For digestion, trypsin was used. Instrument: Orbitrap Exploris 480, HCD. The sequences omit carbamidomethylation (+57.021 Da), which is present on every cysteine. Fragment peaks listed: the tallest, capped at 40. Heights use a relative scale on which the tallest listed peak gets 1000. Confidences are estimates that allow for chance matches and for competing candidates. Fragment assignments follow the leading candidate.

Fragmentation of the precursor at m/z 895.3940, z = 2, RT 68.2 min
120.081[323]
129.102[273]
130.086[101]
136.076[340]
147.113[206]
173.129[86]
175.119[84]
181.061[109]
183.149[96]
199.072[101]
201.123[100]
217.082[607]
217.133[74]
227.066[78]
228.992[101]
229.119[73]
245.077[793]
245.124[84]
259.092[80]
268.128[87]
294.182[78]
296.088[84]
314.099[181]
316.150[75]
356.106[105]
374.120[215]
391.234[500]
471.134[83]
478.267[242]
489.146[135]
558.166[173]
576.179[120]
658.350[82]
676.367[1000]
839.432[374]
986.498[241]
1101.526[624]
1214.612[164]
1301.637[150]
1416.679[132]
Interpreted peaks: y1 = 147.113, y2 = 294.182, y3 = 391.234, y4 = 478.267, y6 = 676.367, y7 = 839.432, y8 = 986.498, y9 = 1101.526, y10 = 1214.612, y11 = 1301.637, y12 = 1416.679, b2 = 245.077, b3 = 374.120, b4 = 489.146, b5 = 576.179, y1-H2O = 129.102, y1-NH3 = 130.086, y6-H2O = 658.350, b2-H2O = 227.066, b3-H2O = 356.106, b4-H2O = 471.134, b5-H2O = 558.166, a2 = 217.082, int SI-CO = 173.129, int SI = 201.123, int ID = 229.119, int EE = 259.092, int DSI = 316.150, Imm-F = 120.081, Imm-Y = 136.076
Match: DEEDSIDFYPTSPFK
Conf.: very strong, 99%
PTMs: none
Elemental formula: C81H112N16O30
Calculated mass: 1788.7730 Da
Error: +0.2 ppm
Share of listed intensity explained: 88%
Bond coverage: 12 of 14
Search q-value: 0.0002
Precursor neutral mass: 1788.773 Da